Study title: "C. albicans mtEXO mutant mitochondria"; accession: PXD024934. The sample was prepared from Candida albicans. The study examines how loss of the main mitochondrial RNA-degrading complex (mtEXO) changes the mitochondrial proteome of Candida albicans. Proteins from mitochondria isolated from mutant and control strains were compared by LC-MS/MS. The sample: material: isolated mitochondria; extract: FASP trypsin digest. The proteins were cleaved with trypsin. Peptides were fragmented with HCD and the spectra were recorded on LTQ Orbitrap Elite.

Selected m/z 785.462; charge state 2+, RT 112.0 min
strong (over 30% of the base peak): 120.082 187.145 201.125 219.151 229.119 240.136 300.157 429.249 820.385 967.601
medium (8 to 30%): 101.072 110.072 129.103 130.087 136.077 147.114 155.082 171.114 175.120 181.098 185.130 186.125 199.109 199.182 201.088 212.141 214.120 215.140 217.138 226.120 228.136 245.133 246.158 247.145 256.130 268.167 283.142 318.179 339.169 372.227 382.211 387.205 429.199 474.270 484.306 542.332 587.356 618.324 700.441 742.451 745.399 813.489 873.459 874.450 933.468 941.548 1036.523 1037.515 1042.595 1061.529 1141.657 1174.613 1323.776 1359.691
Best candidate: FVTGPTPGILLGVGNK
Chance of being right: 90%
Molecular formula: C73H120N18O20 | Calculated mass: 1568.8926 Da | Taxon: Candida albicans | Precursor neutral mass: 1568.909 Da | Residues whose order the peaks leave open: F1-V2, T3-T6, P7-I9, G12-V13, G14-N15
Assignments: 147.11: y1; 318.18: y3; 474.27: y5; 587.36: y6; 700.44: y7; 967.60: y10; 484.31: y10^2; 1323.78: y14; 247.15: b2; 129.10: y1-18; 130.09: y1-17; 387.21: b4-18; 219.15: a2; 214.12: internal GVG; 256.13: internal TGP; 268.17: internal PGI; 120.08: Imm-F
Likely interfering peptide: DLAEVTGAASLIGPGAK (2+, m/z 785.43): 229.12: b2; 300.16: b3; 372.23: y4; 429.20: b4; 429.25: y5; 542.33: y6; 742.45: y8; 813.49: y9; 941.55: y11; 1042.60: y12